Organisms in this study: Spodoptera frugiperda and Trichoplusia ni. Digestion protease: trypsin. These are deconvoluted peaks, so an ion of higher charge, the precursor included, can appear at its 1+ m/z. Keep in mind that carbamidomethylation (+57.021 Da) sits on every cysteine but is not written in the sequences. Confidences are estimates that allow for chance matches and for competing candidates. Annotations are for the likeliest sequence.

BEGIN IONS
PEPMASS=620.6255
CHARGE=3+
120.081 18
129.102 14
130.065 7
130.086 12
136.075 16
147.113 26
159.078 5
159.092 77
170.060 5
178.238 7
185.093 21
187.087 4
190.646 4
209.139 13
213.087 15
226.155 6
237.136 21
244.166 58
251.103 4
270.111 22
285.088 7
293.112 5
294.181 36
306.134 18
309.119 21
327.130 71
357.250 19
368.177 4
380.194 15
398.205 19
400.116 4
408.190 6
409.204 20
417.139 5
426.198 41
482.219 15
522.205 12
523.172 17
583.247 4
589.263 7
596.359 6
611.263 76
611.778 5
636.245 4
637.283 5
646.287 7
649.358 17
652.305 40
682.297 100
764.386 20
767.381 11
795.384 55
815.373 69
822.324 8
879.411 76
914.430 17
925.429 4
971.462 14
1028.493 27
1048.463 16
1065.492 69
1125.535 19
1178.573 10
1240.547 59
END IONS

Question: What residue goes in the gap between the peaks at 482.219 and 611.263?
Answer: The difference is 129.044, which corresponds to glutamate (E), residue mass 129.043.

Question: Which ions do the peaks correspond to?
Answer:
- y1 +K, 147.113
- y2 +P, 244.166
- y3 +L, 357.250
- y5 +YE, 649.358
- y6 +D, 764.386
- y7 +D, 879.411
- y8 +W, 1065.492
- y9 +L, 1178.573
- b2 +HV, 237.136
- b3 +M, 368.177
- b4 +N, 482.219
- b5 +E, 611.263
- b5^2, 306.134
- b6 +A, 682.297
- b7 +L, 795.384
- y1-H2O, 129.102
- y1-NH3, 130.086
- y2-H2O, 226.155
- y8-NH3, 1048.463
- a2, 209.139
- internal YE, 293.112
- internal WDD, 417.139
- internal DDYE, 523.172
- immonium Y, 136.075
- immonium W, 159.092

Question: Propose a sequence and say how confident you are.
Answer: HVMNEALWDDYELPK
Probability: 0.99
Other candidates: -

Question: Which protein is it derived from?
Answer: Probable RNA-binding protein EIF1AD (LOC113491798, A0A7E5V917, Trichoplusia ni), residues 9 to 23.

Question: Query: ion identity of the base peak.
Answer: The identity of the m/z 682.297 peak is b6: the first 6 residues (HVMNEA), charge 1+.

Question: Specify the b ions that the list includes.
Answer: b2, b3, b4, b5, b6 and b7.